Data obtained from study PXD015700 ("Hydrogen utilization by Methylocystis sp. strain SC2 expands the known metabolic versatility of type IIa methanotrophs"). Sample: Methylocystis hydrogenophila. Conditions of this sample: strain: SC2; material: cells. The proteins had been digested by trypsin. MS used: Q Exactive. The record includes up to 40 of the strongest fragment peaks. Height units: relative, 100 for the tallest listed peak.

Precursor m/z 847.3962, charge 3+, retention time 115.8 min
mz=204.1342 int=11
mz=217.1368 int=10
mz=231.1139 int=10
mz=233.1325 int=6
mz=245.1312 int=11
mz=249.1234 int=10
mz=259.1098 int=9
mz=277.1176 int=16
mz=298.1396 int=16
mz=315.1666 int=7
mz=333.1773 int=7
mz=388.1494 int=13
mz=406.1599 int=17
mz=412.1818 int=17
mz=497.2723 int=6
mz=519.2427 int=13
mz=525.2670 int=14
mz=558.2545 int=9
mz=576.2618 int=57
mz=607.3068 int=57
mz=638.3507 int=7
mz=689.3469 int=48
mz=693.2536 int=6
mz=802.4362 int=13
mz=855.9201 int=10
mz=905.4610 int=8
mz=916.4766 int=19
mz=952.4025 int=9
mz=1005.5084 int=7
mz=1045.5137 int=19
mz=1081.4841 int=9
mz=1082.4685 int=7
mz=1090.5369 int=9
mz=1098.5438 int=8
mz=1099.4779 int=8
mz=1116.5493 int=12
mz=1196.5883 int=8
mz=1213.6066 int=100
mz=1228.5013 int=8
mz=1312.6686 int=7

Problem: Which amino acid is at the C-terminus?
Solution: Lysine (K)

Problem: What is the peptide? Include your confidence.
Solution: EFEIGFDNFEVPAENLLGGEEGK
Assignment confidence: 0.99

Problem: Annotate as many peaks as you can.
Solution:
- y2, 204.1342
- a2, 249.1234
- b2-H2O, 259.1098
- b2, 277.1176
- internal PAE, 298.1396
- y3-H2O, 315.1666
- y3, 333.1773
- b3-H2O, 388.1494
- b3, 406.1599
- internal PAEN, 412.1818
- b4, 519.2427
- internal PAENL, 525.2670
- b5-H2O, 558.2545
- b5, 576.2618
- y12++, 607.3068
- internal PAENLL, 638.3507
- y7, 689.3469
- y8, 802.4362
- y9, 916.4766
- b8, 952.4025
- y10, 1045.5137
- y11-H2O, 1098.5438
- b9, 1099.4779
- y11, 1116.5493
- y12-NH3, 1196.5883
- y12, 1213.6066
- b10, 1228.5013
- y13, 1312.6686